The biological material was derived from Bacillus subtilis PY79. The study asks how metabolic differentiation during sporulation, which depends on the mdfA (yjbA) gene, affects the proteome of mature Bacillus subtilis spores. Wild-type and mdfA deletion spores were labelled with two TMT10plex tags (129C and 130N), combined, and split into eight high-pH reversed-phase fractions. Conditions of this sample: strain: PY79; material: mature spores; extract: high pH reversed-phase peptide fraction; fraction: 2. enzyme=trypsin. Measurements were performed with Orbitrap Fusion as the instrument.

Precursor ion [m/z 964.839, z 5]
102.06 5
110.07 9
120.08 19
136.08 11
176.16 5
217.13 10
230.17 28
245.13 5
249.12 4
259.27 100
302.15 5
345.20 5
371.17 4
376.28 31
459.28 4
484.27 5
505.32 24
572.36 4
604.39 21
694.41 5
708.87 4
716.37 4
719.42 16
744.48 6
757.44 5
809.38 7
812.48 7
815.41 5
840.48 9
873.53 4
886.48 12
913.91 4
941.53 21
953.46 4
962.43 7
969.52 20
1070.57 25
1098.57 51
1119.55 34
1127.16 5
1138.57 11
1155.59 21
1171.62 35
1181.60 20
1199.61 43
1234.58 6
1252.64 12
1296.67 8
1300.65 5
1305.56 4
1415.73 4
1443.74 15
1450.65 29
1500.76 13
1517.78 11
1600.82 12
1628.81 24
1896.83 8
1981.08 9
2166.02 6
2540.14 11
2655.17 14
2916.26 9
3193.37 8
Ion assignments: 1098.57 = b7, 1199.61 = b8, 1171.62 = a8, 376.28 = y1, 1450.65 = y10, 230.17 = tag ion, 1070.57 = a7, 505.32 = y2, 1628.81 = b12, 604.39 = y3, 941.53 = a6, 1181.60 = b8-H2O, 969.52 = b6, 120.08 = imm(F), 719.42 = y4, 1443.74 = b10, 2655.17 = b20, 1500.76 = b11, 1600.82 = a12, 136.08 = imm(Y), 217.13 = int. PF-CO, 2916.26 = y22, 840.48 = b5, 1896.83 = y14, 1296.67 = b9, 812.48 = a5, 2166.02 = y16, 1234.58 = y8, 694.41 = b4-NH3, 345.20 = b1, 245.13 = int. PF, 102.06 = imm(E), 484.27 = b2-NH3, 302.15 = int. PFG, 1415.73 = a10
Top hit: (+229.16)-DRPIEEETPFGQFEFDDDEEIRAPYDSEDSYQDVEK(+229.16) + a sodium ion in place of a proton (+21.982 Da) (site open) (highly likely)
Protein: Uncharacterized protein YteA (yteA, P42408)
Organism: Bacillus subtilis